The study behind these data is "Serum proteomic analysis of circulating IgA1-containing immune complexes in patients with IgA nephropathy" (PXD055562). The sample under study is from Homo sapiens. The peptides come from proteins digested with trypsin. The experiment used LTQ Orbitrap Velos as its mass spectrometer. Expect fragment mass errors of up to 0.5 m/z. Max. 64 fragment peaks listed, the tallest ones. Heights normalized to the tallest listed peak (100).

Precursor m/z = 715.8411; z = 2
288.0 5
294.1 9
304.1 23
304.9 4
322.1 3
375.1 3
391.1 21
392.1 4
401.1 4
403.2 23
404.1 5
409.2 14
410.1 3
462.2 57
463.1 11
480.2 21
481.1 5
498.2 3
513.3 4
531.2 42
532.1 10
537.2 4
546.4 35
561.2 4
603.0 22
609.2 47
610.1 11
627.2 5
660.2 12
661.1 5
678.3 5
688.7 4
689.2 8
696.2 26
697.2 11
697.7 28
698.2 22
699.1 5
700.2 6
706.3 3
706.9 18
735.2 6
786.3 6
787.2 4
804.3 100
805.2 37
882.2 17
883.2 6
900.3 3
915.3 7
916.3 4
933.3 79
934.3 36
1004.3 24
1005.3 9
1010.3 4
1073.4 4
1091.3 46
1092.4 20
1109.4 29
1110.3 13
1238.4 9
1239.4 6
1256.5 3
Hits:
1. EPISAESGEQVER (confidence 99%)
Error: -0.6 ppm
Intensity explained: 77%
Bond coverage: 10 of 12
Source protein: Apolipoprotein L1 (APOL1, O14791)
Taxon: Homo sapiens
Peptide ends: one end was not made by the enzyme
Order not shown by the fragments: E1-P2, S7-G8
Assignments:
* 304.1 = y2
* 403.2 = y3
* 531.2 = y4
* 660.2 = y5
* 804.3 = y7
* 933.3 = y8
* 1004.3 = y9
* 1091.3 = y10
* 546.4 = y10^2
* 603.0 = y11^2
* 498.2 = b5
* 627.2 = b6
* 900.3 = b9
* 1256.5 = b12
* 513.3 = y4-H2O
* 700.2 = y6-NH3
* 786.3 = y7-H2O
* 915.3 = y8-H2O
* 1073.4 = y10-H2O
* 537.2 = y10-H2O^2
* 322.1 = b3-H2O
* 409.2 = b4-H2O
* 480.2 = b5-H2O
* 609.2 = b6-H2O
* 696.2 = b7-H2O
* 882.2 = b9-H2O
* 1010.3 = b10-H2O
* 1109.4 = b11-H2O
* 706.9 = prec-H2O^2
* 404.1 = y3 13C
* 481.1 = b5-H2O 13C
* 532.1 = y4 13C
* 610.1 = b6-H2O 13C
* 661.1 = y5 13C
* 697.2 = b7-H2O 13C
* 805.2 = y7 13C
* 883.2 = b9-H2O 13C
* 934.3 = y8 13C
* 1005.3 = y9 13C
* 1092.4 = y10 13C
* 1110.3 = b11-H2O 13C